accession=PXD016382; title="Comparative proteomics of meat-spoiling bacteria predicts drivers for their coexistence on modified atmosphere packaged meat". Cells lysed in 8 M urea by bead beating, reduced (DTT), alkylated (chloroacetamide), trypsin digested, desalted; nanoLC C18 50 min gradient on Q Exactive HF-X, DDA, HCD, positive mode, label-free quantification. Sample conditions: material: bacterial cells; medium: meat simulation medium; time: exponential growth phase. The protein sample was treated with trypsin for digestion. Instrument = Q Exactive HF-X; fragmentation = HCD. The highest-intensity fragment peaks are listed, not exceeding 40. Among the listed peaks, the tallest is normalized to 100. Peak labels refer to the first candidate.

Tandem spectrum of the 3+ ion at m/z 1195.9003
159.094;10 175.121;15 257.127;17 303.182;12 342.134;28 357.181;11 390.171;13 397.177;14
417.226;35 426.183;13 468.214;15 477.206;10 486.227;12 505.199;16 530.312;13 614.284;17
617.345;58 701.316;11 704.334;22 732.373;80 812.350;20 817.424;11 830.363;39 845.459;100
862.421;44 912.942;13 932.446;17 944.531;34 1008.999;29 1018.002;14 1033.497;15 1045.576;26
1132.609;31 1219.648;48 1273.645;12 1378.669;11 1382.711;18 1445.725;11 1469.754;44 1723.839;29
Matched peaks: y_1 = 175.121, y_2 = 303.182, y_3 = 417.226, y_4 = 530.312, y_5 = 617.345, y_6 = 732.373, y_7 = 845.459, y_8 = 944.531, y_9 = 1045.576, y_10 = 1132.609, y_11 = 1219.648, y_12 = 1382.711, y_15 = 1723.839, y_15++ = 862.421, y_16++ = 912.942, y_24++ = 1378.669, b_5 = 486.227, b_6 = 614.284, b_7 = 701.316, b_8 = 830.363, y_18-H2O++ = 1018.002, b_4-H2O = 397.177, b_5-H2O = 468.214, b_8-H2O = 812.350, internal GAQ = 257.127, internal PDE = 342.134, internal QID = 357.181, internal EPY = 390.171, internal SEPY = 477.206, internal PDEY = 505.199, internal PYESVQ = 704.334
Proposed sequence: EIDGAQSEPYESVQIDTPDEYSSTVIDSLNQR (0.99)
PTMs: none
Theoretical neutral mass: 3584.6278 Da
Explained intensity: 84%
Backbone bonds with an ion: 18 of 31
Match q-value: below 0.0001
Taxon: Leuconostoc gelidum
Measured neutral mass: 3584.679 Da